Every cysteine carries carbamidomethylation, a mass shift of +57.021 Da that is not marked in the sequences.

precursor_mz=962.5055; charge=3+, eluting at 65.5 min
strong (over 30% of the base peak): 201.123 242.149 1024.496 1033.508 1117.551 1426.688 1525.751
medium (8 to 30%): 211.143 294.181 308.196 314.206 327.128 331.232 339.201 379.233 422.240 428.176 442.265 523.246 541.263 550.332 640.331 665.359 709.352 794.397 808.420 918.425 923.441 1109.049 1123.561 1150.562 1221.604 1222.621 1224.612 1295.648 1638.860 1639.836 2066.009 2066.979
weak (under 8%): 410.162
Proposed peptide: TVLQPLPAPDNTIVMATVTEEDKQFK
P(correct): 0.99
Runners-up: none close
Modified residues: none
Elemental formula: C128H209N31O42S
Theoretical neutral mass: 2884.4892 Da
Intensity explained: 85%
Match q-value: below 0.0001
Protein match: 60S ribosomal protein L13 (PTTT1_LOCUS20560, A0A8J9X4C2)
Position in protein: 118-143
Species: Phaeodactylum tricornutum
Fragment matches: y2 at 294.181, y3 at 422.240, y4 at 550.332, y5 at 665.359, y6 at 794.397, y7 at 923.441, y8 at 1024.496, y9 at 1123.561, y10 at 1224.612, y11 at 1295.648, y12 at 1426.688, y13 at 1525.751, y18 at 2066.009, y18^2+ at 1033.508, y20^2+ at 1117.551, y22^2+ at 1222.621, b2 at 201.123, b3 at 314.206, b4 at 442.265, y20-NH3^2+ at 1109.049, PL internal at 211.143, LQ internal at 242.149, PLP internal at 308.196, PDN internal at 327.128, LQP internal at 339.201, PLPA internal at 379.233, PDNT internal at 428.176, PDNTI internal at 541.263, PDNTIV internal at 640.331

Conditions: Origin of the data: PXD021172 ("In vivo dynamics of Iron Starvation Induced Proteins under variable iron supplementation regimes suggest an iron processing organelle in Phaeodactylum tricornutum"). This one is from Phaeodactylum tricornutum. Conditions of this sample: material: cells. Protease: trypsin. The instrument used was Q Exactive Plus.